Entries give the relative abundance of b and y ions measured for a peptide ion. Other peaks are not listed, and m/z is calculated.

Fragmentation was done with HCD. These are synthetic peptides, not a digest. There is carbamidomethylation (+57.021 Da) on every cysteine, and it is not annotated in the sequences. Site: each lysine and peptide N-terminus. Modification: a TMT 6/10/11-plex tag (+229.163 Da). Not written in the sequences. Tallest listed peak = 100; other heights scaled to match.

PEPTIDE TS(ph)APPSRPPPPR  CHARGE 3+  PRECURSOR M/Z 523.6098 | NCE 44
(175.119, 76) y1
(233.642, 10) y4²⁺
(272.172, 18) y2
(282.169, 10) y5²⁺
(331.218, 11) b1
(369.224, 30) y3
(466.277, 45) y4
(498.216, 5) b2
(500.788, 20) y9²⁺
(503.750, 8) b7²⁺
(536.307, 10) y10²⁺
(563.330, 100) y5
(569.253, 6) b3
(1000.569, 6) y9

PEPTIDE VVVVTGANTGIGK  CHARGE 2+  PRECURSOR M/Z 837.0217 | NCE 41
(329.239, 99) b1
(376.276, 18) y1
(428.307, 100) b2
(433.297, 46) y2
(527.375, 72) b3
(546.381, 9) y3
(603.403, 20) y4
(626.444, 26) b4
(704.450, 12) y5
(727.492, 9) b5
(784.513, 7) b6
(818.493, 9) y6
(855.550, 6) b7
(889.530, 4) y7
(946.552, 9) y8
(969.593, 3) b8
(1047.600, 10) y9
(1070.641, 1) b9
(1127.662, 2) b10
(1146.668, 5) y10
(1245.736, 3) y11
(1344.805, 2) y12

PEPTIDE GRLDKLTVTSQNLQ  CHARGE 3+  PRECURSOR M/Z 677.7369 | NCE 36
(147.076, 86) y1
(222.150, 4) b2²⁺
(260.160, 32) y2
(336.206, 26) b4²⁺
(374.203, 2) y3
(443.293, 2) b2
(514.834, 5) b5²⁺
(571.377, 7) b6²⁺
(621.900, 12) b7²⁺
(671.404, 28) b4
(721.958, 18) b9²⁺
(765.474, 19) b10²⁺
(829.504, 42) b11²⁺
(886.525, 100) b12²⁺
(943.067, 7) b13²⁺

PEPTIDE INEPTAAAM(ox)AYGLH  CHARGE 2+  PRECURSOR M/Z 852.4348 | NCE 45
(156.077, 100) y1
(269.161, 7) y2
(326.182, 5) y3
(343.254, 17) b1
(457.297, 21) b2
(489.246, 2) y4
(586.340, 38) b3
(683.393, 4) b4
(784.440, 13) b5
(855.477, 19) b6
(926.514, 13) b7
(997.552, 8) b8

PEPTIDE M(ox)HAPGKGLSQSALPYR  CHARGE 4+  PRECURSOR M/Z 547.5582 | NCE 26
(175.119, 3) y1
(218.121, 1) y3²⁺
(257.636, 15) b2²⁺
(293.154, 19) b3²⁺
(422.918, 7) b8³⁺
(435.235, 15) y3
(451.929, 3) b9³⁺
(494.615, 8) b10³⁺
(514.265, 11) b2
(523.625, 8) b11³⁺
(534.977, 26) y13³⁺
(548.319, 100) y4
(558.656, 6) y14³⁺
(584.999, 4) b13³⁺
(585.302, 12) b3
(619.356, 6) y5
(633.873, 4) b8²⁺
(677.389, 3) b9²⁺
(706.388, 11) y6
(741.419, 1) b10²⁺
(753.435, 12) y12²⁺
(801.962, 31) y13²⁺
(820.453, 1) b12²⁺
(834.447, 3) y7
(921.479, 3) y8

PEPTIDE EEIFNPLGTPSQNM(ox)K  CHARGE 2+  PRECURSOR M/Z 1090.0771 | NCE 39
(359.213, 33) b1
(376.276, 23) y1
(488.255, 100) b2
(523.311, 2) y2
(601.339, 55) b3
(637.354, 3) y3
(748.408, 38) b4
(765.413, 2) y4
(862.451, 55) b5
(949.497, 9) y6
(959.504, 6) b6
(1050.545, 2) y7
(1072.588, 7) b7
(1107.567, 2) y8
(1129.609, 5) b8
(1230.657, 4) b9
(1317.703, 1) y10

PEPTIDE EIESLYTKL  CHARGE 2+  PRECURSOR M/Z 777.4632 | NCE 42
(132.102, 2) y1
(359.213, 100) b1
(472.297, 31) b2
(489.360, 24) y2
(541.818, 3) y7²⁺
(590.407, 27) y3
(601.339, 49) b3
(688.371, 58) b4
(711.916, 4) b8²⁺
(753.471, 20) y4
(801.456, 30) b5
(866.555, 6) y5
(953.587, 10) y6
(964.519, 17) b6
(1065.567, 6) b7
(1082.630, 9) y7
(1195.714, 5) y8

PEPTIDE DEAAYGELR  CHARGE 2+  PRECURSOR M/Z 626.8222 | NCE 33
(175.119, 79) y1
(288.203, 56) y2
(345.197, 28) b1
(474.240, 31) b2
(545.277, 20) b3
(616.314, 44) b4
(779.377, 53) b5
(836.399, 33) b6
(908.447, 28) y8
(965.441, 100) b7
(1078.525, 28) b8

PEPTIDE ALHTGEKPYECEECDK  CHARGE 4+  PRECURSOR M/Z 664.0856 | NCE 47
(276.179, 37) b3²⁺
(301.207, 85) b1
(326.170, 3) y3²⁺
(326.703, 17) b4²⁺
(355.213, 14) b5²⁺
(376.276, 75) y1
(399.245, 14) b7³⁺
(414.291, 100) b2
(419.735, 10) b6²⁺
(431.596, 3) b8³⁺
(485.950, 1) b9³⁺
(491.303, 29) y2
(528.964, 1) b10³⁺
(551.350, 17) b3
(598.364, 12) b7²⁺
(651.333, 17) y3
(709.419, 2) b5
(728.422, 2) b9²⁺
(780.376, 6) y4
(792.943, 2) b10²⁺
(838.462, 6) b6
(909.419, 2) y5
(1069.449, 1) y6